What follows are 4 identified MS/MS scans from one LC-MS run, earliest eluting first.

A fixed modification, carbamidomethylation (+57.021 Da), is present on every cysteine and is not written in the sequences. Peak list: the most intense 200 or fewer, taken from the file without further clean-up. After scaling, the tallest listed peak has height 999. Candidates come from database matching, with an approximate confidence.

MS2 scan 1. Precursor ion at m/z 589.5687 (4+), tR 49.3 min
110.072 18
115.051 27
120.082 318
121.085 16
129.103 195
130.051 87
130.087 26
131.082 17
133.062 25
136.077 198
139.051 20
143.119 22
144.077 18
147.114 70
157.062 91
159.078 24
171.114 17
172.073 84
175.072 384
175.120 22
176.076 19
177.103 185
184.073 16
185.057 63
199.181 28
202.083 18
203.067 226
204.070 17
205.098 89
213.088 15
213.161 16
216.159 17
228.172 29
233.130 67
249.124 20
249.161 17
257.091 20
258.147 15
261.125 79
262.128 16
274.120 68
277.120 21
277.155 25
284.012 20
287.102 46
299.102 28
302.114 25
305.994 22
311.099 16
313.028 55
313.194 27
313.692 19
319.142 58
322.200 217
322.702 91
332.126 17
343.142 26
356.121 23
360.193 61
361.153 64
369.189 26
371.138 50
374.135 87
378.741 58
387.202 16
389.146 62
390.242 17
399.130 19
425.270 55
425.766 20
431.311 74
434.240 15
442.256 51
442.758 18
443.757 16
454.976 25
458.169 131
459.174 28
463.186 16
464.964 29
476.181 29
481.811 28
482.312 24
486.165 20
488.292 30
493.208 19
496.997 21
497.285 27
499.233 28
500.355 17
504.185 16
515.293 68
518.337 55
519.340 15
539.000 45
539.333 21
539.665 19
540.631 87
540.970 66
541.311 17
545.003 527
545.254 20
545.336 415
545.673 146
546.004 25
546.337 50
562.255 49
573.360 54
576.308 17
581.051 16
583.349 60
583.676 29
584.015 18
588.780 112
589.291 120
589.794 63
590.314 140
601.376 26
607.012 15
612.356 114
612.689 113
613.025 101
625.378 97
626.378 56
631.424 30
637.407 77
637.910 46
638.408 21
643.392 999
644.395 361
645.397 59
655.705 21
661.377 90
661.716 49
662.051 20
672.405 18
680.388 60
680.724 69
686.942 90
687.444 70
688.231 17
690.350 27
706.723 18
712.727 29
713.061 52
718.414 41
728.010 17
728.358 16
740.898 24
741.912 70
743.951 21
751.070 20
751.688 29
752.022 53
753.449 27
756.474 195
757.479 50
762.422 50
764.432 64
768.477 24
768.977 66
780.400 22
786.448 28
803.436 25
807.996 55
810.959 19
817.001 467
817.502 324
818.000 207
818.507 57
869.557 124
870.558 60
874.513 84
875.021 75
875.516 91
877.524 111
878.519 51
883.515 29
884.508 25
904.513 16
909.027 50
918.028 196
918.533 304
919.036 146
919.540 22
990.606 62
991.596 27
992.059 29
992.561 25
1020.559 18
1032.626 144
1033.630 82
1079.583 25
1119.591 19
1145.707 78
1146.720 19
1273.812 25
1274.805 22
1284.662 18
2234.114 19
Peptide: DSNGFSDPYVKIYLLPDRKK (confidence 99%)
Peak labels: 147.114 = y1+; 431.311 = y3+; 216.159 = y3++; 643.392 = y5+; 322.200 = y5++; 756.474 = y6+; 378.741 = y6++; 869.557 = y7+; 1032.626 = y8+; 1145.707 = y9+; 573.360 = y9++; 1273.812 = y10+; 637.407 = y10++; 425.270 = y10+++; 686.942 = y11++; 768.477 = y12++; 817.001 = y13++; 545.003 = y13+++; 874.513 = y14++; 583.349 = y14+++; 918.028 = y15++; 612.356 = y15+++; 661.377 = y16+++; 680.388 = y17+++; 203.067 = b2+; 374.135 = b4+; 129.103 = y1-H2O+; 130.087 = y1-NH3+; 625.378 = y5-H2O+; 313.194 = y5-H2O++; 807.996 = y13-H2O++; 909.027 = y15-H2O++; 185.057 = b2-H2O+; 299.102 = b3-H2O+; 356.121 = b4-H2O+; 175.072 = a2+; 144.077 = internal NG-CO; 172.073 = internal NG; 177.103 = internal GF-CO; 184.073 = internal SN-H2O; 202.083 = internal SN; 205.098 = internal GF; 213.088 = internal DP; 228.172 = internal VK; 233.130 = internal PY-CO; 249.161 = internal IY-CO; 261.125 = internal PY; 277.155 = internal IY; 319.142 = internal NGF; 360.193 = internal PYV; 369.189 = internal PDR; 390.242 = internal IYL; 463.186 = internal SDPY; 488.292 = internal PYVK; 497.285 = internal PDRK; 518.337 = internal KIYL; 601.376 = internal PYVKI; 120.082 = imm(F); 136.077 = imm(Y); 121.085 = imm(F) isotope; 176.076 = a2+ isotope; 204.070 = b2+ isotope; 262.128 = internal PY isotope; 322.702 = y5++ isotope; 519.340 = internal KIYL isotope; 545.336 = y13+++ isotope; 545.673 = y13+++ 2nd isotope; 546.004 = y13+++ 3rd isotope; 612.689 = y15+++ isotope; 613.025 = y15+++ 2nd isotope; 626.378 = y5-H2O+ isotope; 637.910 = y10++ isotope; 638.408 = y10++ 2nd isotope; 644.395 = y5+ isotope; 645.397 = y5+ 2nd isotope; 661.716 = y16+++ isotope; 662.051 = y16+++ 2nd isotope; 680.724 = y17+++ isotope; 687.444 = y11++ isotope; 757.479 = y6+ isotope; 817.502 = y13++ isotope; 818.000 = y13++ 2nd isotope; 818.507 = y13++ 3rd isotope; 870.558 = y7+ isotope; 875.021 = y14++ isotope; 875.516 = y14++ 2nd isotope; 918.533 = y15++ isotope; 919.036 = y15++ 2nd isotope; 919.540 = y15++ 3rd isotope; 1033.630 = y8+ isotope; 1146.720 = y9+ isotope; 1274.805 = y10+ isotope

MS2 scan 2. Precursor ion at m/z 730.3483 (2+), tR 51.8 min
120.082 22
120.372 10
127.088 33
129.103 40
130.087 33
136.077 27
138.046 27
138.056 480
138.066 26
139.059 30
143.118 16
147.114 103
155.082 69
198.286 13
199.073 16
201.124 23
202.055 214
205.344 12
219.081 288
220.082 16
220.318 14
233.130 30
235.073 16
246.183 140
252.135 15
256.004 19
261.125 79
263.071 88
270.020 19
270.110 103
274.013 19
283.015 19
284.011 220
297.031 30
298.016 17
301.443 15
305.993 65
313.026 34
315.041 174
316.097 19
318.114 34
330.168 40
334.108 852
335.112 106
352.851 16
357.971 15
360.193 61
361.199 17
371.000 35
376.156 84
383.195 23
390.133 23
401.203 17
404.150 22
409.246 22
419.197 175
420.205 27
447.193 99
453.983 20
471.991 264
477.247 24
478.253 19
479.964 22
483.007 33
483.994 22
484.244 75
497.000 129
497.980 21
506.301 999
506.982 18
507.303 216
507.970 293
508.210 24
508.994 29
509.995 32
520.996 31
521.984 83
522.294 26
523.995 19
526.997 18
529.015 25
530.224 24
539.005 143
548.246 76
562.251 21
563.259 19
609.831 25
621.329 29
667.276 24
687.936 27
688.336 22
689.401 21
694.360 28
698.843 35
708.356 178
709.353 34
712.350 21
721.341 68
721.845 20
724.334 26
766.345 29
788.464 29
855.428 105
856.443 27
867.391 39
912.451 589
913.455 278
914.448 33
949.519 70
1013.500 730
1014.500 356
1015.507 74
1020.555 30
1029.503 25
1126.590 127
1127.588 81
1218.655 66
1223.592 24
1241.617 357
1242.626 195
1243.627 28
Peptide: AM(ox)DLTGFSDPYVK (confidence 99%)
Peak labels: 147.114 = y1+; 246.183 = y2+; 409.246 = y3+; 506.301 = y4+; 621.329 = y5+; 708.356 = y6+; 855.428 = y7+; 912.451 = y8+; 1013.500 = y9+; 1126.590 = y10+; 1241.617 = y11+; 219.081 = b2+; 334.108 = b3+; 447.193 = b4+; 548.246 = b5+; 129.103 = y1-H2O+; 130.087 = y1-NH3+; 1223.592 = y11-H2O+; 155.082 = b2-CH4SO+; 270.110 = b3-CH4SO+; 316.097 = b3-H2O+; 383.195 = b4-CH4SO+; 484.244 = b5-CH4SO+; 688.336 = b7-CH4SO+; 419.197 = a4+; 721.341 = prec-H2O++; 233.130 = internal PY-CO; 261.125 = internal PY; 263.071 = internal M(ox)D; 330.168 = internal DLT; 360.193 = internal PYV; 376.156 = internal M(ox)DL; 120.082 = imm(F); 136.077 = imm(Y); 220.082 = b2+ isotope; 335.112 = b3+ isotope; 361.199 = internal PYV isotope; 420.205 = a4+ isotope; 507.303 = y4+ isotope; 709.353 = y6+ isotope; 721.845 = prec-H2O++ isotope; 913.455 = y8+ isotope; 1014.500 = y9+ isotope; 1015.507 = y9+ 2nd isotope; 1127.588 = y10+ isotope; 1242.626 = y11+ isotope; 1243.627 = y11+ 2nd isotope

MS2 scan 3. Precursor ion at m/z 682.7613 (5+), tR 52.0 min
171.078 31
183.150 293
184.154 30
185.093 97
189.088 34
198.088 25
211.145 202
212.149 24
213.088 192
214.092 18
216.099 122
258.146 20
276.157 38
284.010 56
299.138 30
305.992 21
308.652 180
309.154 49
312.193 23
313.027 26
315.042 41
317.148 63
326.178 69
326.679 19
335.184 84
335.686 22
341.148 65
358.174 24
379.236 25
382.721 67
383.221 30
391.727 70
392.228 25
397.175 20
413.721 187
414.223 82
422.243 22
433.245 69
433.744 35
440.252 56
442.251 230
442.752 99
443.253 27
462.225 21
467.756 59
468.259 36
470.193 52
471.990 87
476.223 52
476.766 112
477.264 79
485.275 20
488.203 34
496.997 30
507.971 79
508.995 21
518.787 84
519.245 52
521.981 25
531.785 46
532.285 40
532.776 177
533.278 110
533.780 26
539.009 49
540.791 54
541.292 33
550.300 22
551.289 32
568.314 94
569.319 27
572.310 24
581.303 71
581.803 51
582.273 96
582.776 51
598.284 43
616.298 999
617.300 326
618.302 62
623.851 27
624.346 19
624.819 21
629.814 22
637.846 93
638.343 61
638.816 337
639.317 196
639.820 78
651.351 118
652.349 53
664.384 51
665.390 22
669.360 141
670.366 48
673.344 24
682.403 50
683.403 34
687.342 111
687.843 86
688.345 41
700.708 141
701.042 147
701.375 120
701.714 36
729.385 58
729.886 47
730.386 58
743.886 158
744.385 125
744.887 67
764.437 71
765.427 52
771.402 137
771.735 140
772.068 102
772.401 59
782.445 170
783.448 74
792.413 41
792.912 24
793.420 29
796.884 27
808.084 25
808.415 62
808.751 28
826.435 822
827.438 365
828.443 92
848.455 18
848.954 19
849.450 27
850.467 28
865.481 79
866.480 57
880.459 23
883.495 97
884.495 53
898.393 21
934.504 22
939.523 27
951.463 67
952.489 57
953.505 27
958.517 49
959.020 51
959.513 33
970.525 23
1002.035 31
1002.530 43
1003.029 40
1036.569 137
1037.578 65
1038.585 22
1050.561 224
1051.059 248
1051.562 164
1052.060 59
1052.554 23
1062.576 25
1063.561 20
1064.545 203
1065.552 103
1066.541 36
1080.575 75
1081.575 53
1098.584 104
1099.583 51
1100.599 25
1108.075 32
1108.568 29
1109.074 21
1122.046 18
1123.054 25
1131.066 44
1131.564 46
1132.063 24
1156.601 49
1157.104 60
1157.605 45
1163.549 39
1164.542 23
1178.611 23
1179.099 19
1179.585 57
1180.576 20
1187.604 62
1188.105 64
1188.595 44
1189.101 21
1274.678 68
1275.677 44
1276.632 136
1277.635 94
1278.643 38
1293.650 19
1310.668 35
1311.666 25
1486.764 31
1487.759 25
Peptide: PLTQQTLTSQPDPSSEERPPALPLPLPGGEEK (confidence 99%)
Peak labels: 276.157 = y2+; 462.225 = y4+; 519.245 = y5+; 616.298 = y6+; 308.652 = y6++; 729.385 = y7+; 826.435 = y8+; 413.721 = y8++; 939.523 = y9+; 1036.569 = y10+; 518.787 = y10++; 850.467 = y16++; 958.517 = y18++; 1002.035 = y19++; 1050.561 = y20++; 700.708 = y20+++; 1108.075 = y21++; 1156.601 = y22++; 771.402 = y22+++; 211.145 = b2+; 312.193 = b3+; 440.252 = b4+; 568.314 = b5+; 669.360 = b6+; 782.445 = b7+; 883.495 = b8+; 970.525 = b9+; 1098.584 = b10+; 1310.668 = b12+; 1131.066 = b21++; 1187.604 = b22++; 258.146 = y2-H2O+; 598.284 = y6-H2O+; 422.243 = b4-H2O+; 550.300 = b5-H2O+; 551.289 = b5-NH3+; 651.351 = b6-H2O+; 764.437 = b7-H2O+; 765.427 = b7-NH3+; 865.481 = b8-H2O+; 953.505 = b9-NH3+; 1080.575 = b10-H2O+; 1178.611 = b11-NH3+; 1293.650 = b12-NH3+; 1122.046 = b21-H2O++; 183.150 = a2+; 171.078 = internal TS-H2O; 185.093 = internal PS; 189.088 = internal TS; 198.088 = internal SQ-H2O; 213.088 = internal PD; 216.099 = internal SQ; 299.138 = internal TSQ-H2O; 317.148 = internal TSQ; 341.148 = internal QPD; 358.174 = internal TQQ; 379.236 = internal PPAL; 397.175 = internal PDPS; 470.193 = internal PGGEE; 184.154 = a2+ isotope; 212.149 = b2+ isotope; 214.092 = internal PD isotope; 309.154 = y6++ isotope; 414.223 = y8++ isotope; 569.319 = b5+ isotope; 617.300 = y6+ isotope; 618.302 = y6+ 2nd isotope; 652.349 = b6-H2O+ isotope; 670.366 = b6+ isotope; 701.042 = y20+++ isotope; 701.375 = y20+++ 2nd isotope; 701.714 = y20+++ 3rd isotope; 771.735 = y22+++ isotope; 772.068 = y22+++ 2nd isotope; 772.401 = y22+++ 3rd isotope; 783.448 = b7+ isotope; 827.438 = y8+ isotope; 828.443 = y8+ 2nd isotope; 866.480 = b8-H2O+ isotope; 884.495 = b8+ isotope; 959.020 = y18++ isotope; 1002.530 = y19++ isotope; 1003.029 = y19++ 2nd isotope; 1037.578 = y10+ isotope; 1038.585 = y10+ 2nd isotope; 1051.059 = y20++ isotope; 1051.562 = y20++ 2nd isotope; 1052.060 = y20++ 3rd isotope; 1081.575 = b10-H2O+ isotope; 1099.583 = b10+ isotope; 1108.568 = y21++ isotope; 1109.074 = y21++ 2nd isotope; 1131.564 = b21++ isotope; 1132.063 = b21++ 2nd isotope; 1157.104 = y22++ isotope; 1157.605 = y22++ 2nd isotope; 1188.105 = b22++ isotope; 1311.666 = b12+ isotope

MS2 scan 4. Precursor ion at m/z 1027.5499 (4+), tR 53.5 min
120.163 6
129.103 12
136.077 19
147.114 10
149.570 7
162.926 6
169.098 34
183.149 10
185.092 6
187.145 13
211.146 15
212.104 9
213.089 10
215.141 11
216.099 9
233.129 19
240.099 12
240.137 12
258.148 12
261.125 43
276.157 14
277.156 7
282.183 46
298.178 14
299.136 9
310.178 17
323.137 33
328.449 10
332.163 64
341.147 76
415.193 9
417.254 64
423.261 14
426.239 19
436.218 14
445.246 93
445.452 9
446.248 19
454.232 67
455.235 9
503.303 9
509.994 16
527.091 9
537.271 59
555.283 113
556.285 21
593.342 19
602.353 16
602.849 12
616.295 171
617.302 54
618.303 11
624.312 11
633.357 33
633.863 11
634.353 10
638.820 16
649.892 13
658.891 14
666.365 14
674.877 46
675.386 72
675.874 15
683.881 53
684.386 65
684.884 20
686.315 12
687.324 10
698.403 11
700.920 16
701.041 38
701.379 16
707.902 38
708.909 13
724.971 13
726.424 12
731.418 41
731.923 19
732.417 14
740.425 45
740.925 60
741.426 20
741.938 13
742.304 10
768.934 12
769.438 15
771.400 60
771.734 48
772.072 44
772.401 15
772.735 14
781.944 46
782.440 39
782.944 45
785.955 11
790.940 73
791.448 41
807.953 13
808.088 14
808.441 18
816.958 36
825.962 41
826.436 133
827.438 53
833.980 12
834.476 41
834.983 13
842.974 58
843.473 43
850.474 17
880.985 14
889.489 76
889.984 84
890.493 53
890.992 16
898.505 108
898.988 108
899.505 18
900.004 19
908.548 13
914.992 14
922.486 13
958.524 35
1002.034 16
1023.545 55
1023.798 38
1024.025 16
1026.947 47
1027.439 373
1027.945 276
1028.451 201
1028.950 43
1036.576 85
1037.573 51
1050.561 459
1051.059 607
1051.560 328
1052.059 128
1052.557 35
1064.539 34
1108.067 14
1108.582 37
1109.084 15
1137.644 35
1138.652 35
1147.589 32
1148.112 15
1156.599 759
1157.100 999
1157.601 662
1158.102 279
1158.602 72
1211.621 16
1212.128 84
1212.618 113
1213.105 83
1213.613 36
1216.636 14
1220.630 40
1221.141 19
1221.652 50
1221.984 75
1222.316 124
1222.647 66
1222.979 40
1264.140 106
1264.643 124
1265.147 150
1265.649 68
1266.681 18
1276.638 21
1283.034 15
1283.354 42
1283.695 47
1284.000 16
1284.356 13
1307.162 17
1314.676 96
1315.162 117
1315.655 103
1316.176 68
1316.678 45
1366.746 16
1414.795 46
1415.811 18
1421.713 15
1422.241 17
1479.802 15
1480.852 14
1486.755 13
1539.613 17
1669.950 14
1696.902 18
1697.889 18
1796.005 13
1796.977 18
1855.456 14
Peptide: YPALPRPLTQQTLTSQPDPSSEERPPALPLPLPGGEEK (confidence 99%)
Peak labels: 147.114 = y1+; 276.157 = y2+; 616.295 = y6+; 826.436 = y8+; 1036.576 = y10+; 1414.795 = y14+; 707.902 = y14++; 785.955 = y15++; 850.474 = y16++; 914.992 = y17++; 958.524 = y18++; 1002.034 = y19++; 1050.561 = y20++; 1108.067 = y21++; 1156.599 = y22++; 771.400 = y22+++; 1220.630 = y23++; 1264.140 = y24++; 1314.676 = y25++; 1421.713 = y27++; 1221.652 = y34+++; 1283.034 = y36+++; 261.125 = b2+; 332.163 = b3+; 445.246 = b4+; 698.403 = b6+; 908.548 = b8+; 1137.644 = b10+; 633.357 = b11++; 1366.746 = b12+; 683.881 = b12++; 740.425 = b13++; 790.940 = b14++; 834.476 = b15++; 1796.005 = b16+; 898.505 = b16++; 129.103 = y1-H2O+; 258.148 = y2-H2O+; 922.486 = y9-NH3+; 1147.589 = y22-H2O++; 1211.621 = y23-H2O++; 1212.128 = y23-NH3++; 1696.902 = y32-NH3++; 674.877 = b12-H2O++; 731.418 = b13-H2O++; 781.944 = b14-H2O++; 825.962 = b15-NH3++; 889.489 = b16-H2O++; 233.129 = a2+; 417.254 = a4+; 169.098 = internal PA; 183.149 = internal LP-CO; 185.092 = internal PS; 187.145 = internal LT-CO; 211.146 = internal LP; 212.104 = internal PGG; 213.089 = internal PD; 215.141 = internal LT; 216.099 = internal SQ; 282.183 = internal PAL; 341.147 = internal QPD; 415.193 = internal EER; 686.315 = internal PSSEER; 136.077 = imm(Y); 446.248 = b4+ isotope; 617.302 = y6+ isotope; 618.303 = y6+ 2nd isotope; 633.863 = b11++ isotope; 684.386 = b12++ isotope; 684.884 = b12++ 2nd isotope; 687.324 = internal PSSEER isotope; 731.923 = b13-H2O++ isotope; 740.925 = b13++ isotope; 741.426 = b13++ 2nd isotope; 771.734 = y22+++ isotope; 772.072 = y22+++ 2nd isotope; 772.401 = y22+++ 3rd isotope; 782.440 = b14-H2O++ isotope; 782.944 = b14-H2O++ 2nd isotope; 791.448 = b14++ isotope; 827.438 = y8+ isotope; 834.983 = b15++ isotope; 889.984 = b16-H2O++ isotope; 890.493 = b16-H2O++ 2nd isotope; 890.992 = b16-H2O++ 3rd isotope; 1037.573 = y10+ isotope; 1051.059 = y20++ isotope; 1051.560 = y20++ 2nd isotope; 1052.059 = y20++ 3rd isotope; 1138.652 = b10+ isotope; 1157.100 = y22++ isotope; 1157.601 = y22++ 2nd isotope; 1158.102 = y22++ 3rd isotope; 1221.141 = y23++ isotope; 1221.984 = y34+++ isotope; 1222.316 = y34+++ 2nd isotope; 1222.647 = y34+++ 3rd isotope; 1264.643 = y24++ isotope; 1265.147 = y24++ 2nd isotope; 1265.649 = y24++ 3rd isotope; 1415.811 = y14+ isotope

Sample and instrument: Taxonomy: Homo sapiens. The protease used was trypsin. Fragmentation by HCD.